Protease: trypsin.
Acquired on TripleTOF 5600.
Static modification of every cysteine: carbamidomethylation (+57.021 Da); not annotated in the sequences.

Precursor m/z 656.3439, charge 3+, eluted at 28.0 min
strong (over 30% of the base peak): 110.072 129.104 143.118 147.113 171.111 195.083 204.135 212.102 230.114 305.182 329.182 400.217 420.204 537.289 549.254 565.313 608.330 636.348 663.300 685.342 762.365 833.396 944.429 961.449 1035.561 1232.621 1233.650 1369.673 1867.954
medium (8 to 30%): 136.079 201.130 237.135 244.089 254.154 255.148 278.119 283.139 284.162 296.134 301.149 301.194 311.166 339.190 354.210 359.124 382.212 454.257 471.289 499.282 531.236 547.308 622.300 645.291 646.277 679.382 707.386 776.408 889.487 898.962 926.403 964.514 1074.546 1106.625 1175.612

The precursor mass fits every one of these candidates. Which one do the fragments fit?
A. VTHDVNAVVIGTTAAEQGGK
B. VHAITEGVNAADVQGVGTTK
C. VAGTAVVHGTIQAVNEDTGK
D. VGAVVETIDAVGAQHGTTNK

Candidate C: VAGTAVVHGTIQAVNEDTGK. b and y ions matched in the spectrum: 3 for A, 3 for B, 20 for C and 2 for D.

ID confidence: very strong, 99%
Peak assignments:
y6: 663.300
b2: 171.111
y3: 305.182
a2: 143.118
internal AGT-H2O: 212.102
y8: 833.396
imm(H): 110.072
y12: 1232.621
internal AGT: 230.114
y4: 420.204
y7: 762.365
y1-H2O: 129.104
b4: 329.182
b5: 400.217
y13++: 685.342
y13: 1369.673
y5: 549.254
y1: 147.113
y2: 204.135
y9-NH3: 944.429
y19: 1867.954
y9: 961.449
internal VH: 237.135
internal AGTA: 301.149
b5-H2O: 382.212
y18++: 898.962
b4-H2O: 311.166
y6-NH3: 646.277
internal HGT: 296.134
y5-H2O: 531.236
b6: 499.282
y11: 1175.612
y10: 1074.546
y6-H2O: 645.291